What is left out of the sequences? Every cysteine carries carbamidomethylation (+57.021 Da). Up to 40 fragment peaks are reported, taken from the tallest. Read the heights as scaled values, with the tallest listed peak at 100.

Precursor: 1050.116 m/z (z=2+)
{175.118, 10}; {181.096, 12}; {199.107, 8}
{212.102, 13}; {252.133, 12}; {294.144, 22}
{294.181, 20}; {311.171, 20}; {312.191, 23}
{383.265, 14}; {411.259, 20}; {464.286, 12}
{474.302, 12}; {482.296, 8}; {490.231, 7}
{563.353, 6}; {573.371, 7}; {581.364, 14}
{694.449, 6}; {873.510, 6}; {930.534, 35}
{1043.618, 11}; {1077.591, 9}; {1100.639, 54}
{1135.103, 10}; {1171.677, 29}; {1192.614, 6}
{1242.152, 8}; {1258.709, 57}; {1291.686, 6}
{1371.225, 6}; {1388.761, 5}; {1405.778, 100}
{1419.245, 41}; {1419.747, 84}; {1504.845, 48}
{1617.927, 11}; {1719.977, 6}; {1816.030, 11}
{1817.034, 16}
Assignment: LGIPTLVFSAGLGNSVVSVLR
Estimated probability: 99%
Other contenders: none
Modified residues: none | Formula: C96H163N25O27 | Theoretical neutral mass: 2098.2150 Da | Explained intensity: 65% | Backbone bonds with an ion: 13 of 20 | Source protein: 7-methylguanosine phosphate-specific 5'-nucleotidase (cN-IIIB, Q9W197) | Taxon: Drosophila melanogaster | Neutral mass: 2098.217 Da | Stretches of unproven order: L1-I3, P4-T5, N14-V16, S18-L20
Marked peaks: 175.118: y1, 474.302: y4, 573.371: y5, 873.510: y8, 930.534: y9, 1043.618: y10, 1100.639: y11, 1171.677: y12, 1258.709: y13, 1405.778: y14, 1504.845: y15, 1617.927: y16, 1816.030: y18, 482.296: b5, 694.449: b7, 1388.761: y14-NH3, 464.286: b5-H2O, 181.096: int(PT-H2O), 199.107: int(PT), 294.181: int(IPT-H2O), 312.191: int(IPT), 411.259: int(PTLV), 1817.034: y18 13C

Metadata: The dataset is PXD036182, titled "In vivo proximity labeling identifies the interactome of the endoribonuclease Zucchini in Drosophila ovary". This one is from Drosophila melanogaster. Sample details: material: ovary; genotype: transgenic Zucchini-TurboID; treatment: bait: Zucchini-TurboID; extract: streptavidin-enriched biotinylated peptides. The proteins underwent trypsin digestion. The spectra come from Orbitrap Eclipse, and fragmentation was by HCD.